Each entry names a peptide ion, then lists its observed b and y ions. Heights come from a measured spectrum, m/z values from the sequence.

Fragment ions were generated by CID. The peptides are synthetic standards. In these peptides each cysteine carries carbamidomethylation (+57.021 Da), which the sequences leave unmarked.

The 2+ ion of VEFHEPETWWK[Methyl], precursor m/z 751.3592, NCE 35
229.118 1 b_2
321.648 1 b_5^2+
347.208 2 y_2
485.219 7 b_8^2+
495.240 2 y_7^2+
513.246 12 b_4
533.287 4 y_3
563.769 26 y_8^2+
634.335 10 y_4
637.304 54 y_9^2+
642.288 39 b_5
701.825 6 y_10^2+
739.341 2 b_6
763.377 2 y_5
860.430 100 y_6
868.384 5 b_7
969.431 1 b_8
989.473 37 y_7
1126.532 10 y_8
1155.510 2 b_9
1273.600 4 y_9
1341.590 3 b_10

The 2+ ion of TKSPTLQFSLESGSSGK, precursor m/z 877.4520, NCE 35
291.166 3 y_3
317.182 13 b_3
378.198 3 y_4
414.235 1 b_4
435.220 6 y_5
515.282 3 b_5
522.252 29 y_6
620.314 1 y_12^2+
628.366 10 b_6
651.294 23 y_7
670.838 1 y_13^2+
688.856 1 b_13^2+
719.365 46 y_14^2+
756.425 14 b_7
762.881 60 y_15^2+
764.378 23 y_8
775.888 1 b_15^2+
804.399 13 b_16^2+
826.928 11 y_16^2+
851.411 50 y_9
903.493 11 b_8
990.525 7 b_9
998.479 70 y_10
1103.609 13 b_10
1126.537 53 y_11
1232.652 21 b_11
1239.622 17 y_12
1319.684 6 b_12
1340.669 7 y_13
1376.706 3 b_13
1437.722 100 y_14
1463.738 6 b_14
1524.754 79 y_15
1550.770 3 b_15
1607.791 4 b_16

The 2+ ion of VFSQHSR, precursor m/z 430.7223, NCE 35
175.119 6 y_1
247.144 21 b_2
262.151 13 y_2
307.654 39 y_5^2+
334.176 4 b_3
343.666 1 b_6^2+
381.188 42 y_6^2+
399.210 23 y_3
462.235 1 b_4
527.268 10 y_4
599.294 8 b_5
614.300 100 y_5
686.326 5 b_6
761.369 8 y_6

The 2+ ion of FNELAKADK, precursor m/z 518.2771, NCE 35
147.113 2 y_1
262.140 50 y_2
323.200 1 y_6^2+
333.177 25 y_3
387.721 9 y_7^2+
391.161 31 b_3
444.743 53 y_8^2+
461.272 20 y_4
504.245 15 b_4
532.309 52 y_5
575.282 7 b_5
645.393 67 y_6
703.377 5 b_6
774.436 100 y_7
888.479 14 y_8
889.441 46 b_8

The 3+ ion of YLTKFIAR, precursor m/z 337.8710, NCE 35
175.119 3 y_1
246.156 13 y_2
253.652 5 b_4^2+
277.155 15 b_2
317.705 6 y_5^2+
327.186 2 b_5^2+
359.240 7 y_3
368.229 100 y_6^2+
424.771 26 y_7^2+
506.309 10 y_4

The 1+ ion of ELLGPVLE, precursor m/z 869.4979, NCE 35
261.145 3 y_2
356.218 1 b_3
413.239 2 b_4
457.266 39 y_4
514.287 57 y_5
609.361 52 b_6
627.371 53 y_6
722.445 100 b_7

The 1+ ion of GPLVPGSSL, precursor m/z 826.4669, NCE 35
367.234 1 b_4
460.240 100 y_5
559.309 8 y_6
608.340 4 b_7
695.372 6 b_8

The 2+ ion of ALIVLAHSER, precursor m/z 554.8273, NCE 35
175.119 6 y_1
185.128 16 b_2
298.213 38 b_3
300.148 4 y_5^2+
304.162 8 y_2
356.690 9 y_6^2+
391.194 30 y_3
397.281 41 b_4
406.225 36 y_7^2+
462.767 72 y_8^2+
467.771 1 b_9^2+
510.365 25 b_5
519.309 12 y_9^2+
528.253 66 y_4
581.402 18 b_6
599.290 100 y_5
712.374 93 y_6
718.461 19 b_7
805.493 11 b_8
811.442 64 y_7
924.526 19 y_8
934.536 12 b_9

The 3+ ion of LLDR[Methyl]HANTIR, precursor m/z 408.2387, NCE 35
175.119 3 y_1
227.175 6 b_2
288.203 5 y_2
325.193 19 b_5^2+
342.202 7 b_3
356.198 4 y_6^2+
360.711 21 b_6^2+
389.251 13 y_3
417.733 4 b_7^2+
441.257 27 y_7^2+
468.257 3 b_8^2+
498.770 100 y_8^2+
503.294 23 y_4
512.319 2 b_4
524.799 1 b_9^2+
555.312 51 y_9^2+
574.331 11 y_5
649.378 8 b_5
711.390 1 y_6

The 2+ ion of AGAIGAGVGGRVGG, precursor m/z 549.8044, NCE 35
200.103 7 b_3
232.129 5 y_3
313.187 12 b_4
329.685 2 y_8^2+
370.208 9 b_5
388.230 5 y_4
434.243 49 b_11^2+
441.246 24 b_6
445.252 30 y_5
450.257 15 y_11^2+
483.778 52 b_12^2+
485.775 6 y_12^2+
498.267 14 b_7
502.273 100 y_6
512.288 23 b_13^2+
514.286 6 y_13^2+
597.336 37 b_8
601.342 18 y_7
654.357 16 b_9
658.363 69 y_8
711.378 5 b_10
729.400 20 y_9
786.422 67 y_10
867.480 21 b_11
899.506 3 y_11
966.548 2 b_12

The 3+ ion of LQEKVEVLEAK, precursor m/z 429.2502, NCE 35
147.113 2 y_1
218.150 27 y_2
230.642 1 y_4^2+
242.150 17 b_2
280.176 1 y_5^2+
347.193 4 y_3
364.203 5 b_6^2+
371.193 2 b_3
394.232 3 y_7^2+
413.737 4 b_7^2+
458.279 5 y_8^2+
460.277 12 y_4
470.279 6 b_8^2+
499.287 2 b_4
522.800 100 y_9^2+
534.800 23 b_9^2+
559.345 9 y_5
570.319 2 b_10^2+
586.830 27 y_10^2+
598.356 2 b_5
688.388 5 y_6
727.398 4 b_6
787.456 4 y_7
826.467 4 b_7
939.551 2 b_8

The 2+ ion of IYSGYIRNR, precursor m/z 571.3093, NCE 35
175.119 23 y_1
277.155 32 b_2
289.162 27 y_2
361.209 9 y_5^2+
364.187 9 b_3
389.720 23 y_6^2+
421.208 9 b_4
433.236 82 y_7^2+
445.263 9 y_3
484.253 9 b_8^2+
514.767 100 y_8^2+
558.347 23 y_4
584.271 9 b_5
721.410 9 y_5
778.432 14 y_6
853.457 32 b_7
865.464 50 y_7
967.500 55 b_8
1028.527 9 y_8

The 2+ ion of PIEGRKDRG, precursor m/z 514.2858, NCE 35
211.144 8 b_2
232.140 65 y_2
316.185 3 y_5^2+
340.187 5 b_3
341.206 30 b_6^2+
344.696 100 y_6^2+
347.167 11 y_3
398.719 5 b_7^2+
409.217 14 y_7^2+
465.759 14 y_8^2+
475.262 27 y_4
476.770 97 b_8^2+
553.309 8 b_5
631.363 3 y_5
681.404 11 b_6
688.385 11 y_6
796.431 81 b_7
930.512 14 y_8

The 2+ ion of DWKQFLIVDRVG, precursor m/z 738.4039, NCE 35
302.114 4 b_2
331.209 15 y_3
430.208 5 b_3
446.236 15 y_4
515.790 2 b_8^2+
523.803 4 y_9^2+
545.304 41 y_5
558.267 17 b_4
573.303 2 b_9^2+
587.851 62 y_10^2+
651.354 28 b_10^2+
658.388 45 y_6
680.890 100 y_11^2+
700.888 48 b_11^2+
705.336 8 b_5
771.472 30 y_7
818.420 9 b_6
918.541 65 y_8
931.504 14 b_7
1030.572 14 b_8
1046.599 75 y_9
1145.599 14 b_9
1174.694 6 y_10